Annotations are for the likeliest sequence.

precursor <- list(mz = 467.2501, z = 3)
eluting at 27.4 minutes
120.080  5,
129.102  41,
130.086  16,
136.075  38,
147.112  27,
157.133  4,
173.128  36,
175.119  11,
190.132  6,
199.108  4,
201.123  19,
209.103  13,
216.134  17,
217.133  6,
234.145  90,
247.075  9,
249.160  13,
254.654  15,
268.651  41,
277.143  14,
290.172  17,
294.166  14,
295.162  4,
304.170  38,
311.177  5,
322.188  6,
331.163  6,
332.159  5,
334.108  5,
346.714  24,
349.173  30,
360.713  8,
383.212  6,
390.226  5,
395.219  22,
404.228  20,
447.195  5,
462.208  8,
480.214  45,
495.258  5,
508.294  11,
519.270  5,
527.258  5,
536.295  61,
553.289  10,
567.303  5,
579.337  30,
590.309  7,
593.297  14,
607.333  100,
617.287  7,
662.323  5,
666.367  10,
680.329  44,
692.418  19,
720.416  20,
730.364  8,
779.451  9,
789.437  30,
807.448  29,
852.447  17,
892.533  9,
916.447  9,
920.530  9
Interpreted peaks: 129.102 y1-H2O+ | 130.086 y1-NH3+ | 147.112 y1+ | 173.128 int(IS-CO) | 201.123 int(IS) | 216.134 y2-H2O+ | 234.145 y2+ | 247.075 int(MD) | 268.651 b4++ | 277.143 b2-NH3+ | 294.166 b2+ | 295.162 b5-H2O++ | 304.170 b5++ | 331.163 y3-H2O+ | 334.108 int(MDS) | 349.173 y3+ | 360.713 b6++ | 390.226 b3-NH3+ | 395.219 b7-H2O++ | 404.228 b7++ | 447.195 int(SIMD) | 480.214 y4+ | 519.270 b4-NH3+ | 536.295 b4+ | 579.337 a5+ | 590.309 b5-NH3+ | 593.297 y5+ | 607.333 b5+ | 662.323 y6-H2O+ | 680.329 y6+ | 692.418 a6+ | 720.416 b6+ | 779.451 a7+ | 789.437 b7-H2O+ | 807.448 b7+ | 892.533 a8+ | 920.530 b8+
Putative peptide: HRLEAISIMDSK
Estimated probability: 99%
Modified residues: none | Error: -0.3 ppm | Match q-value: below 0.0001 | From protein: Valine--tRNA ligase (Vars1, Q9Z1Q9) | Position in protein: 606-617 | Taxon: Mus musculus | Residues the ladder does not order: H1-R2, L3-E4

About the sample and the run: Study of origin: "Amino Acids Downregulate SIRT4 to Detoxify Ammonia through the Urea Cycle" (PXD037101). Taxon: Mus musculus. Sample conditions: material: liver; extract: carbamyl-lysine peptide immunoenrichment. Digestion of the proteins employed trypsin. Spectra were acquired by HCD fragmentation; the instrument was Orbitrap Fusion Lumos.